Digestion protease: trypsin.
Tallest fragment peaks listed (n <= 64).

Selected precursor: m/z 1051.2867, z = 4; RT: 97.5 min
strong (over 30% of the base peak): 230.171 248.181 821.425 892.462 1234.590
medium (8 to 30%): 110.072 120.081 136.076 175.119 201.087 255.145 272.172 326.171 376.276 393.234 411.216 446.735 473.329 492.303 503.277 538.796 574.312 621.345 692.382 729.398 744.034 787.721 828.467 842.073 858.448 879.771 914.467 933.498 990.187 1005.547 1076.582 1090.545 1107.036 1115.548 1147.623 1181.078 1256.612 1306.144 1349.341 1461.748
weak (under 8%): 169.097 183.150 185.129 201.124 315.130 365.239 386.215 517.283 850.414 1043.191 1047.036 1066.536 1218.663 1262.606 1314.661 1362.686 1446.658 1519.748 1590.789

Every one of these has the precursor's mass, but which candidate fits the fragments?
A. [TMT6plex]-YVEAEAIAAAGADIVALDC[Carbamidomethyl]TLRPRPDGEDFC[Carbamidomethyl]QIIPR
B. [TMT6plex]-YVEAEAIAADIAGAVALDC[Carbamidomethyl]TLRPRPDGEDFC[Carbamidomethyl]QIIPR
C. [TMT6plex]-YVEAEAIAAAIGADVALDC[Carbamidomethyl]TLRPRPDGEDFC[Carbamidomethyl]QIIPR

[TMT6plex]-YVEAEAIAAAGADIVALDC[Carbamidomethyl]TLRPRPDGEDFC[Carbamidomethyl]QIIPR, listed as A. In terms of matched b and y ions, the counts are 24 for A, 21 for B and 22 for C.

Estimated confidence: 0.99
Peak assignments:
immonium F: 120.081
immonium Y: 136.076
y1: 175.119
internal-AI: 185.129
internal-EA: 201.087
whole tag: 230.171
y2-NH3: 255.145
y2: 272.172
internal-AGAD: 315.130
a1: 365.239
b1: 393.234
b2: 492.303
b3: 621.345
b4: 692.382
y18³⁺: 744.034
b5: 821.425
y14²⁺: 850.414
b6: 892.462
y23³⁺: 914.467
y7: 933.498
b26³⁺: 990.187
b7: 1005.547
precursor-NH3⁴⁺: 1047.036
y29³⁺: 1066.536
b8: 1076.582
b29³⁺: 1090.545
y18-NH3²⁺: 1107.036
y18²⁺: 1115.548
b9: 1147.623
b10: 1218.663
y10: 1234.590
y21-NH3²⁺: 1256.612
y22-NH3²⁺: 1306.144
y22²⁺: 1314.661
y23-NH3²⁺: 1362.686
y12: 1446.658
b13: 1461.748
y27-NH3²⁺: 1519.748
y29-NH3²⁺: 1590.789